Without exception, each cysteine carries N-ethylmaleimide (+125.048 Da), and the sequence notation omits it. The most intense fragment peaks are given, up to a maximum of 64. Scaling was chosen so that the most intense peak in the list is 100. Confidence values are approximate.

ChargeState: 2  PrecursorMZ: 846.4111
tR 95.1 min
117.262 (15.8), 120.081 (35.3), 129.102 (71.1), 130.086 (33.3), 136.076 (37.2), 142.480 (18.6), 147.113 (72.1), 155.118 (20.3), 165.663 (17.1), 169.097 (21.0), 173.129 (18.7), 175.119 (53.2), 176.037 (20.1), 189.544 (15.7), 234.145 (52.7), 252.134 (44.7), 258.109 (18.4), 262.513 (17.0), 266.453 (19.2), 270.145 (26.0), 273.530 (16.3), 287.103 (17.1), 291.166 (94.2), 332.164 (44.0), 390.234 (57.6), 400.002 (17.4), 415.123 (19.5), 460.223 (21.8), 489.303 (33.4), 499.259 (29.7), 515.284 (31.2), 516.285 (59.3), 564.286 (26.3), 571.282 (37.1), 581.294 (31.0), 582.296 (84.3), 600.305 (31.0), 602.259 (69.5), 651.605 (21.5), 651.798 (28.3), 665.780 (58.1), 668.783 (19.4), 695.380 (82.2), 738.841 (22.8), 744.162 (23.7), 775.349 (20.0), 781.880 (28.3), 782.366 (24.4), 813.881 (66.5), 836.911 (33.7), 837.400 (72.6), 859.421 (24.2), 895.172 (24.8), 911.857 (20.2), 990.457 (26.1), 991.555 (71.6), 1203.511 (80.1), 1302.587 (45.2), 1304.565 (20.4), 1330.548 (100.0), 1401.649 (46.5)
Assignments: y1+ (147.113), y2+ (234.145), y3+ (291.166), y4+ (390.234), y5+ (489.303), b5+ (571.282), b11+ (1203.511), b11++ (602.259), b12+ (1302.587), b12++ (651.798), b13+ (1401.649), y1-NH3+ (130.086), a2+ (129.102), prec-H2O++ (837.400)
Candidate sequences: {"VGREEPAMSMDVVGSK": "very likely, 90%"}
Elemental formula: C69H118N20O25S2
Calculated mass: 1690.8018 Da
Error: +3.4 ppm
Bonds covered: 6 of 15
Source protein: Coatomer subunit beta' (beta'COP, O62621)
Organism: Drosophila melanogaster
Neutral mass: 1690.808 Da
Order taken from the database: V1-E5, P6-D11

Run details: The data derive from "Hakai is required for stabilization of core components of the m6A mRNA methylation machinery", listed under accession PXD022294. Species: Drosophila melanogaster. Sample conditions: strain: S2R+; material: cells; genotype: control knockdown (lacZ dsRNA). The sample was digested using trypsin. Precursors were fragmented using HCD; instrument: Q Exactive Plus.